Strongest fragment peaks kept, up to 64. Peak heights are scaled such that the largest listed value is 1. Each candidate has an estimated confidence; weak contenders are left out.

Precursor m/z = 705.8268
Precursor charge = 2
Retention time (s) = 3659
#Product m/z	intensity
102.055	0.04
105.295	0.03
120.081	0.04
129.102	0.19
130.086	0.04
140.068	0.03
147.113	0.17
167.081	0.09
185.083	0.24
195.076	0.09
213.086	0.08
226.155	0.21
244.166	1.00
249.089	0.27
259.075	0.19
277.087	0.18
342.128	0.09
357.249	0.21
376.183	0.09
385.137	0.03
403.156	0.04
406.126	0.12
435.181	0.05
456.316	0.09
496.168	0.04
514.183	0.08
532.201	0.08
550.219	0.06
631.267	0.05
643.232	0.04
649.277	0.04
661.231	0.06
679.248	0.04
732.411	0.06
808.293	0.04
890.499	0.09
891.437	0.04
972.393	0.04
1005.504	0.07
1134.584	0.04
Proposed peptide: M[Oxidation]EEDGTFEVLPK (prob. 99%)
Formula: C61H95N13O23S
Calculated mass: 1409.6384 Da
Explained intensity: 69%
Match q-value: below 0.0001
Neutral mass: 1409.639 Da
Annotated peaks:
147.113	y1
244.166	y2
357.249	y3
456.316	y4
890.499	y8
1134.584	y10
277.087	b2
406.126	b3
129.102	y1-H2O
130.086	y1-NH3
226.155	y2-H2O
213.086	b2-CH4SO
259.075	b2-H2O
342.128	b3-CH4SO
808.293	b7-H2O
249.089	a2
102.055	imm E
120.081	imm F

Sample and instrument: Organisms in this study: Streptococcus pneumoniae TIGR4 and Streptococcus pneumoniae D39. Recorded for this sample: strain: TIGR4; genotype: wild type; material: cell lysate; extract: size-exclusion fractions 4-5, >10 kDa, SDS-PAGE band. The proteins had been digested by trypsin. Source instrument: Q Exactive HF.